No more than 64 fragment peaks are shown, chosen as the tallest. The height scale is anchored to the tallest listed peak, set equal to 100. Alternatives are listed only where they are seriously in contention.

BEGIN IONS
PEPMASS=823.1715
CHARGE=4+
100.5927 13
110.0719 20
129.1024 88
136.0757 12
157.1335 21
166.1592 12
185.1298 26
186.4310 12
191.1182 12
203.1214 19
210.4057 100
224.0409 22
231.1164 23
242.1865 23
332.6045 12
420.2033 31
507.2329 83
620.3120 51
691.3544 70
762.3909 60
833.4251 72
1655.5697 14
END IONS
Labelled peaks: 110.0719: H immonium; 157.1335: int(LA-28); 185.1298: int(LA); 242.1865: b(2); 420.2033: y(3); 507.2329: y(4); 620.3120: y(5); 691.3544: y(6); 762.3909: y(7); 833.4251: y(8)
Candidate peptides:
- LKEELNIPVM[+15.9949]HDDQHGTAVVTLAAAISAC[+71.0371]R [toss-up, 60%]

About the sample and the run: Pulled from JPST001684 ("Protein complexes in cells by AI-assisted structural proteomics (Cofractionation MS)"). Sampled organism(s): Bacillus subtilis subsp. subtilis str. 168. Recorded for this sample: strain: 168. enzyme=trypsin. Mass spectrometer used: Q Exactive.